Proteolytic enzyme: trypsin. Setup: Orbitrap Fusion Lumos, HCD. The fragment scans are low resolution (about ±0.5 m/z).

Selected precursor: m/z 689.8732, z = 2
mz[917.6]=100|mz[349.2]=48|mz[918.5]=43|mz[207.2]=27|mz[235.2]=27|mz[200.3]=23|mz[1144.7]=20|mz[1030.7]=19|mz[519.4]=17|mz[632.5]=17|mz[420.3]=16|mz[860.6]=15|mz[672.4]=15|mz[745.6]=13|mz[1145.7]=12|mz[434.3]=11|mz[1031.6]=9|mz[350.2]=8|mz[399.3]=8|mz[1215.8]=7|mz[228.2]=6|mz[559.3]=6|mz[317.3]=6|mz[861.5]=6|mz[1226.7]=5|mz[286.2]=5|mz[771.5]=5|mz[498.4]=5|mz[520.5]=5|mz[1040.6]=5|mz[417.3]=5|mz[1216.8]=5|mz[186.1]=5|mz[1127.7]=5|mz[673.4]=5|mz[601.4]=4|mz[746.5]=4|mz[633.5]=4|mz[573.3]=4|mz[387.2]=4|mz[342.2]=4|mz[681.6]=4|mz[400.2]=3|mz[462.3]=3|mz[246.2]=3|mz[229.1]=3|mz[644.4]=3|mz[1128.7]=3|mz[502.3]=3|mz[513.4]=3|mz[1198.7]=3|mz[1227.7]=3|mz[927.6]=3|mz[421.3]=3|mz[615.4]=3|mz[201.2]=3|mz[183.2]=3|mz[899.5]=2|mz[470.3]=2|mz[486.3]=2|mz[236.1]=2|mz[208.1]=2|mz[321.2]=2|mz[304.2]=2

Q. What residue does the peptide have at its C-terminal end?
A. K (lysine).

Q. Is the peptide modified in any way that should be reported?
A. No, nothing to report.

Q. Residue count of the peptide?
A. 13 residues in total.

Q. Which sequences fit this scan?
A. YANIGDIIVCAVK (prob. 0.99)

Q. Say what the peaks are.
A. {"y2": 246.2, "y3": 317.3, "y4": 420.3, "y6": 632.5, "y7": 745.6, "y9": 917.6, "y10": 1030.7, "y11": 1144.7, "b2": 235.2, "b3": 349.2, "b4": 462.3, "y2-18": 228.2, "y6-17": 615.4, "y9-18": 899.5, "y11-17": 1127.7, "y12-17": 1198.7, "a2": 207.2, "a3": 321.2, "a4": 434.3, "y5 or b5": 519.4, "y8 or b8": 860.6, "b3 13C": 350.2, "y4 13C": 421.3, "y6 13C": 633.5, "y7 13C": 746.5, "y9 13C": 918.5, "y10 13C": 1031.6, "y11-17 13C": 1128.7, "y11 13C": 1145.7}